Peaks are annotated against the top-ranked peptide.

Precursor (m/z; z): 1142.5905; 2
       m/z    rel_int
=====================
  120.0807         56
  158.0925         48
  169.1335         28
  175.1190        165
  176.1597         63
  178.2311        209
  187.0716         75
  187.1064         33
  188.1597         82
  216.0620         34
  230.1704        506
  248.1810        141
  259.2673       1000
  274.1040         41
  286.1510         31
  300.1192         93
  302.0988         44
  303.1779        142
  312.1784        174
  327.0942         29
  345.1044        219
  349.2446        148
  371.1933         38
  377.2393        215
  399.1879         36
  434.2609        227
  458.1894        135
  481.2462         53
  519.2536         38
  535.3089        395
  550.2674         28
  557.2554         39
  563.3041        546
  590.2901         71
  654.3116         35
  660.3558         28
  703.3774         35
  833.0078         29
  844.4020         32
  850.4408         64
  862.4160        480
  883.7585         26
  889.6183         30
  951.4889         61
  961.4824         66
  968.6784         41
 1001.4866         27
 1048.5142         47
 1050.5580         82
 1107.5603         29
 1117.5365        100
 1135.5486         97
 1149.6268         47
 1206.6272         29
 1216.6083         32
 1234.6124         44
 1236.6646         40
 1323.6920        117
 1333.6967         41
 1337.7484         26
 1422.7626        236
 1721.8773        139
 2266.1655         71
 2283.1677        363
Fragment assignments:
| m/z | ion |
|---|---|
| 175.1190 | y1 +R |
| 303.1779 | y3 +GA |
| 519.2536 | y5 +SE |
| 590.2901 | y6 +A |
| 703.3774 | y7 +L |
| 850.4408 | y8 +F |
| 951.4889 | y9 +T |
| 1050.5580 | y10 +V |
| 1149.6268 | y11 +V |
| 1236.6646 | y12 +S |
| 1323.6920 | y13 +S |
| 1422.7626 | y14 +V |
| 1721.8773 | y17 +PSD |
| 377.2393 | b1 +[+229.1629]-F |
| 434.2609 | b2 +G |
| 563.3041 | b3 +E |
| 660.3558 | b4 +P |
| 862.4160 | b6 +SD |
| 961.4824 | b7 +V |
| 1048.5142 | b8 +S |
| 1135.5486 | b9 +S |
| 1234.6124 | b10 +V |
| 1333.6967 | b11 +V |
| 158.0925 | y1-NH3 |
| 286.1510 | y3-NH3 |
| 844.4020 | b6-H2O |
| 1117.5365 | b9-H2O |
| 1216.6083 | b10-H2O |
| 349.2446 | a1 |
| 535.3089 | a3 |
| 1107.5603 | a9 |
| 1206.6272 | a10 |
| 187.0716 | internal-GE |
| 187.1064 | internal-VS |
| 274.1040 | internal-SEG |
| 300.1192 | internal-PSD |
| 399.1879 | internal-PSDV |
| 120.0807 | imm(F) |
| 230.1704 | tag ion |
ID: [+229.1629]-FGEPSDVSSVVTFLASEGAR
Assignment confidence: very high, 99%
Theoretical neutral mass: 2283.1586 Da | Mass error: +3.4 ppm | Backbone bonds with an ion: 16 of 19 | Protein match: 3-oxoacyl-[acyl-carrier-protein] reductase FabG (fabG, P51831)

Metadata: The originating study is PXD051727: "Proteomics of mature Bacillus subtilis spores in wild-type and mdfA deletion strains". Organism of origin: Bacillus subtilis PY79. Recorded for this sample: strain: PY79; material: mature spores; extract: high pH reversed-phase peptide fraction; fraction: 5. Peptides were generated by digestion with trypsin. Measured on Orbitrap Fusion.